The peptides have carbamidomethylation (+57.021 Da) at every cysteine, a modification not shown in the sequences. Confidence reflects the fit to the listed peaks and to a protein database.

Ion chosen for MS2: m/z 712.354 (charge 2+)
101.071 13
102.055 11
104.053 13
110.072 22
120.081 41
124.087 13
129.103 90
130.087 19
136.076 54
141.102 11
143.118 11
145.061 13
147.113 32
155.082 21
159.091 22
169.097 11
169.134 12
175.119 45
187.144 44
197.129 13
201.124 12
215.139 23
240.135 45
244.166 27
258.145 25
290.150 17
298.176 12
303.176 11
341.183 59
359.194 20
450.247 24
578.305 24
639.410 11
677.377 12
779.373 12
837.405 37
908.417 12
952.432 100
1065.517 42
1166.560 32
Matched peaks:
101.071,Imm-Q
120.081,Imm-F
145.061,b1
175.119,y1
187.144,internal LT-CO
197.129,internal LT-H2O
215.139,internal LT
240.135,b2-H2O
258.145,b2
303.176,y2
341.183,b3-H2O
359.194,b3
450.247,y3
578.305,y4
677.377,y5
837.405,y6
952.432,y7
1065.517,y8
1166.560,y9
Best hit: [Carbamyl]-TLTIDCVQFQR
Confidence: 0.99
Runners-up: none found
Modified residues: carbamylation on the N-terminus
Calculated mass: 1422.6925 Da
Cleavages seen: 10 of 10
Taxon: Homo sapiens
Measured neutral mass: 1422.693 Da
Order not shown by the fragments: none

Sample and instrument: Sample from Homo sapiens. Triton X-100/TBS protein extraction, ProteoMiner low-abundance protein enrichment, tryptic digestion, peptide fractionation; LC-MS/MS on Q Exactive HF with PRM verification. Sample conditions: material: liver tissue; method: LC-MS/MS, Q Exactive HF. Protease used: trypsin. Fragmentation = HCD.